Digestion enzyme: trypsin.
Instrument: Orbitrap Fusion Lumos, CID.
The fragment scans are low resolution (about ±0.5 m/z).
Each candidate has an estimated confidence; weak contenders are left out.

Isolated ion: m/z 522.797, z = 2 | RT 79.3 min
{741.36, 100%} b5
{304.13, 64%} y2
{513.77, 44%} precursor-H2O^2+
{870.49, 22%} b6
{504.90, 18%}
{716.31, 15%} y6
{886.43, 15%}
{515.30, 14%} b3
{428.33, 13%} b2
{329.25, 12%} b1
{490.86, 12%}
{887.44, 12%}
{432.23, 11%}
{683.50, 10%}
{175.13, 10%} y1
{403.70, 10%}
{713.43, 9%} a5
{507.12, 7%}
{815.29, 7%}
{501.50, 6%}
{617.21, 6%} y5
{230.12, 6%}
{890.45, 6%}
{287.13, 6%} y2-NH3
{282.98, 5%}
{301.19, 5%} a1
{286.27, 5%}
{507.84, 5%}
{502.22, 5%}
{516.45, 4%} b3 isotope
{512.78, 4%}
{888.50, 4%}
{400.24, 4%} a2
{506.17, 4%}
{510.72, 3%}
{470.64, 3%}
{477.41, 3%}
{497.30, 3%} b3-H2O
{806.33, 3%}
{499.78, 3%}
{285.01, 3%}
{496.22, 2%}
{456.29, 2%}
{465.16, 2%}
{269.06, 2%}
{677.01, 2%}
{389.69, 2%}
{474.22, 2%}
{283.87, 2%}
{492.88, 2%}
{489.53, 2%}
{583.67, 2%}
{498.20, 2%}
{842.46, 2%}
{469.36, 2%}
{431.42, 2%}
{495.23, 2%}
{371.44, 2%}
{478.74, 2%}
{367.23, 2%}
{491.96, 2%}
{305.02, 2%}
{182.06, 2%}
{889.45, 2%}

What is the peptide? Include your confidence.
{"[TMT6plex]-VVSPEER": "probable, 90%"}

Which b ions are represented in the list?
b1, b2, b3, b5 and b6.

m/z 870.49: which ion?
m/z 870.49 is identified as b6, representing the first 6 residues (VVSPEE), charge 1+.